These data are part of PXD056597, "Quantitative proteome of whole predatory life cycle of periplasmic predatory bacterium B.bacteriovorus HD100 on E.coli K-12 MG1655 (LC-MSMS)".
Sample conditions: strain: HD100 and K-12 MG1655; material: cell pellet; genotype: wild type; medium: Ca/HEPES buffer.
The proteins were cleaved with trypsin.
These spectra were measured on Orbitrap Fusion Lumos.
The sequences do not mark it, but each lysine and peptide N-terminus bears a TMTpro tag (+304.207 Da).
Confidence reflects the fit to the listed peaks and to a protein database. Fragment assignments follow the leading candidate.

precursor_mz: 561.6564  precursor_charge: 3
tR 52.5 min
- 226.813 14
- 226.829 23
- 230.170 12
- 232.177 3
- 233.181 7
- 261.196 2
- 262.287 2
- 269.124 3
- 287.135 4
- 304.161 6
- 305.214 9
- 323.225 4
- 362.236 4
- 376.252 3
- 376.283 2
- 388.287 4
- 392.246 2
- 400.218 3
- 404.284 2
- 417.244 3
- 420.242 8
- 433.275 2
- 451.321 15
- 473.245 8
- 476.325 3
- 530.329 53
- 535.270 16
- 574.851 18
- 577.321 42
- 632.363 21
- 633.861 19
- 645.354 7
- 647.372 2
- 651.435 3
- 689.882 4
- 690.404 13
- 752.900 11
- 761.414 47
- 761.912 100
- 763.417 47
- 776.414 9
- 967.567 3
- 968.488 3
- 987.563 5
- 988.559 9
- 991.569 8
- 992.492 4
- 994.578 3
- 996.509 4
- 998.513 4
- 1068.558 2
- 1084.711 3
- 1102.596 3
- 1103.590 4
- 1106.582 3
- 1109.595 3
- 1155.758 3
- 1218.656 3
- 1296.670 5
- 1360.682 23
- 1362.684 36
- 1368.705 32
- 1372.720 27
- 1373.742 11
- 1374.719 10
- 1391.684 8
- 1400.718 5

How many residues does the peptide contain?
It has 9 residues.

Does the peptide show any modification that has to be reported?
No reportable modification.

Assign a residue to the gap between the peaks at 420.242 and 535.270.
Taking the difference yields 115.028, in agreement with aspartate (D), residue mass 115.027.

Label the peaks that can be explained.
304.161 y2, 417.244 y3, 530.329 y4, 645.354 y5, 574.851 y7^2, 632.363 y8^2, 420.242 b1, 535.270 b2, 577.321 b5^2, 633.861 b6^2, 690.404 b7^2, 287.135 y2-17, 400.218 y3-17, 392.246 a1, 305.214 intact tag

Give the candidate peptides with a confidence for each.
DDAKDLIER (confidence 0.99)

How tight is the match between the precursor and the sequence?
-1.3 ppm, based on a calculated m/z of 561.6571.

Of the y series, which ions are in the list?
y2, y3, y4, y5, y7 and y8.